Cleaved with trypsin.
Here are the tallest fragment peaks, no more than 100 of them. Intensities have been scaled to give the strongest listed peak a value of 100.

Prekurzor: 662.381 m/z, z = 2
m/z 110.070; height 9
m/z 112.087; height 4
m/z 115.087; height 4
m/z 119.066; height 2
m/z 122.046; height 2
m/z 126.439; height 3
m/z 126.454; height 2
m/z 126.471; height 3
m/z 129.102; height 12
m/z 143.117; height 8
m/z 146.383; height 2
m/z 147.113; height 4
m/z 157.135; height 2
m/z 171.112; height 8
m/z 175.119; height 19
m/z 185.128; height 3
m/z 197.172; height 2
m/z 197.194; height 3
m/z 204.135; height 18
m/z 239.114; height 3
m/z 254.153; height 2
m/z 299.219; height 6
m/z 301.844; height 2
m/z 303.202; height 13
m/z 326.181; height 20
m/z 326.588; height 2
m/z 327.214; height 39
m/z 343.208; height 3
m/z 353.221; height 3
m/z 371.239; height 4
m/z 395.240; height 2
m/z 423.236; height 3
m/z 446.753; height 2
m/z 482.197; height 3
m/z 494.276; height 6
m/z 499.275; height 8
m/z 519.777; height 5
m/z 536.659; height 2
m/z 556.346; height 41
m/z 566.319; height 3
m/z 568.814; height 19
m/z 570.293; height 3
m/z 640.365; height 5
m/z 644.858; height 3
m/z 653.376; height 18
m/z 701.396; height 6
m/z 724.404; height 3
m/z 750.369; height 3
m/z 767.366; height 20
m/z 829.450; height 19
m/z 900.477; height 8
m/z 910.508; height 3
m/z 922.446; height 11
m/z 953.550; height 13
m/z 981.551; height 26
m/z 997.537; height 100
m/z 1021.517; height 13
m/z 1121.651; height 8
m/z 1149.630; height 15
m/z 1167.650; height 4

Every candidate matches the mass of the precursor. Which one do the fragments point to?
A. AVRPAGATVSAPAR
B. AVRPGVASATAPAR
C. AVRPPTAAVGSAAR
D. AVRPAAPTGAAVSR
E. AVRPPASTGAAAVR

A
Matched b and y ions by option: 13 for A, 10 for B, 7 for C, 9 for D and 7 for E.

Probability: 99%
Peak labels: y11 = 997.537; b3 = 327.214; b11 = 981.551; y3-NH3 = 326.181; y1 = 175.119; y12-NH3^2 = 568.814; y9 = 829.450; precursor-H2O^2 = 653.376; b13 = 1149.630; a11 = 953.550; y11^2 = 499.275; y10 = 900.477; b2 = 171.112; a2 = 143.117; a3 = 299.219; y7 = 701.396; imm(R-NH3) = 112.087; b8 = 724.404; b13-H2O^2 = 566.319; b10 = 910.508; y3 = 343.208; b10-H2O^2 = 446.753